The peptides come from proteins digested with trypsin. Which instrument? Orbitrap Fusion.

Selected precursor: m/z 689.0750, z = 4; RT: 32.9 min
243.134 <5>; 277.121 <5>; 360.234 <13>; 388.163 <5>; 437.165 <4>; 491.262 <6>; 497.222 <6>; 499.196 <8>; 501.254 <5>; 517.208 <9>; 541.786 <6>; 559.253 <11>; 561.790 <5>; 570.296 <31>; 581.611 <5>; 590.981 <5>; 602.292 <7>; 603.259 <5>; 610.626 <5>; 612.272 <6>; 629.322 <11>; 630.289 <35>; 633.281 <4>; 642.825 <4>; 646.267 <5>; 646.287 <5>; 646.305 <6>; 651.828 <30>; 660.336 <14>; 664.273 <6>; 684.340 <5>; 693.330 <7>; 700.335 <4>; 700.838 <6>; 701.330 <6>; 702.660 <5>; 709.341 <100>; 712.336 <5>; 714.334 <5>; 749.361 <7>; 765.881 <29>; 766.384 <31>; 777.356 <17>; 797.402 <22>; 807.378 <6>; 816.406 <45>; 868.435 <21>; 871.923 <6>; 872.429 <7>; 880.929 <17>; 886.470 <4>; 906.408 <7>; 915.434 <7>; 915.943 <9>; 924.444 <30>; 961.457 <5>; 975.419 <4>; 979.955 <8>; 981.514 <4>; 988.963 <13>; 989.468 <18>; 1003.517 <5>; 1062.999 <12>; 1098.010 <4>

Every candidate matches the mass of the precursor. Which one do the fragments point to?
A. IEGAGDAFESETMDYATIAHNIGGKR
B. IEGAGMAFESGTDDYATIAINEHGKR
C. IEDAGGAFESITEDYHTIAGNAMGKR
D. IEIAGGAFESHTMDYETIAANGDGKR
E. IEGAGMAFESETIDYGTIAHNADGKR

Pick E, IEGAGMAFESETIDYGTIAHNADGKR.

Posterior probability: 99%
Assignments: 709.341 -> y13 2+, 816.406 -> y15 2+, 630.289 -> b7, 766.384 -> y14 2+ M+1, 570.296 -> y11 2+, 924.444 -> y17 2+, 651.828 -> y12 2+, 765.881 -> y14 2+, 797.402 -> y7, 868.435 -> y8, 989.468 -> y18 2+ M+1, 880.929 -> y16 2+, 777.356 -> b8, 660.336 -> y6, 988.963 -> y18 2+, 360.234 -> y3, 559.253 -> b6, 915.943 -> y17-H2O 2+ M+1, 979.955 -> y18-H2O 2+, 915.434 -> y17-H2O 2+, 872.429 -> y16-H2O 2+ M+1, 602.292 -> a7, 749.361 -> a8, 612.272 -> b7-H2O, 491.262 -> y9 2+, 871.923 -> y16-H2O 2+, 541.786 -> y10 2+, 700.838 -> y13-H2O 2+ M+1, 243.134 -> b2, 975.419 -> b10-H2O, 642.825 -> y12-H2O 2+, 1098.010 -> y20 2+, 437.165 -> int(DYGT), 700.335 -> y13-H2O 2+, 981.514 -> y9